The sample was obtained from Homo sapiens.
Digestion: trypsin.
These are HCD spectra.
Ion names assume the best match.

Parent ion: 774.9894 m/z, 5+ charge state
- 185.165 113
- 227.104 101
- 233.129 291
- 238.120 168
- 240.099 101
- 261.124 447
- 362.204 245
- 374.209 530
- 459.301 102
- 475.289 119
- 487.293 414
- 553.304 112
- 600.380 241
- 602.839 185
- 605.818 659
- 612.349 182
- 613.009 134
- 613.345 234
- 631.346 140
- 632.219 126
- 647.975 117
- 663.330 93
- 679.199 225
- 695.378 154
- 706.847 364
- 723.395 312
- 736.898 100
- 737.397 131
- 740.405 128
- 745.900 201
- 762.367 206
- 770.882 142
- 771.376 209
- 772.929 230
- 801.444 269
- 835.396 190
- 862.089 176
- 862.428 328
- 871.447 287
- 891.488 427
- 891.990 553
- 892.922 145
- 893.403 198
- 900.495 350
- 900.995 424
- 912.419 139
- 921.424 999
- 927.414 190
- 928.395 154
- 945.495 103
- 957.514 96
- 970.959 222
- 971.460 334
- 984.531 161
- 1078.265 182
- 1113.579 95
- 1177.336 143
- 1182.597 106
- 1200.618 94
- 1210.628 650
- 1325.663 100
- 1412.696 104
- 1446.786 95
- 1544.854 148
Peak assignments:
| m/z | ion |
|---|---|
| 362.20 | y4 |
| 475.29 | y5 +L |
| 612.35 | y6 +H |
| 740.41 | y7 +Q |
| 871.45 | y8 +M |
| 984.53 | y9 +L |
| 1113.58 | y10 +E |
| 1210.63 | y11 +P |
| 605.82 | y11²⁺ |
| 1325.66 | y12 +D |
| 663.33 | y12²⁺ |
| 1412.70 | y13 +S |
| 706.85 | y13²⁺ |
| 770.88 | y14²⁺ +Q |
| 835.40 | y15²⁺ +E |
| 892.92 | y16²⁺ +D |
| 921.42 | y17²⁺ +G |
| 970.96 | y18²⁺ +V |
| 261.12 | b2 +PY |
| 374.21 | b3 +L |
| 487.29 | b4 +L |
| 600.38 | b5 +I |
| 723.40 | b12²⁺ |
| 1544.85 | b13 +V |
| 772.93 | b13²⁺ |
| 801.44 | b14²⁺ +G |
| 900.50 | b16²⁺ +PT |
| 762.37 | y14-NH3²⁺ |
| 912.42 | y17-H2O²⁺ |
| 891.49 | b16-H2O²⁺ |
| 891.99 | b16-NH3²⁺ |
| 233.13 | a2 |
| 459.30 | a4 |
| 227.10 | internal PE |
| 901.00 | b16²⁺ M+1 |
| 971.46 | y18²⁺ M+1 |
ID: PYLLISTQIRMEVGPTMVGDEQSDPELMQHLGASK
Certainty: very high
Not ruled out: none in contention
Modified residues: none
Molecular formula: C167H272N44O55S3
Monoisotopic mass: 3869.9002 Da
Backbone bonds with an ion: 23 of 34
Protein: GTP cyclohydrolase 1 feedback regulatory protein (GCHFR, P30047)
Taxon: Homo sapiens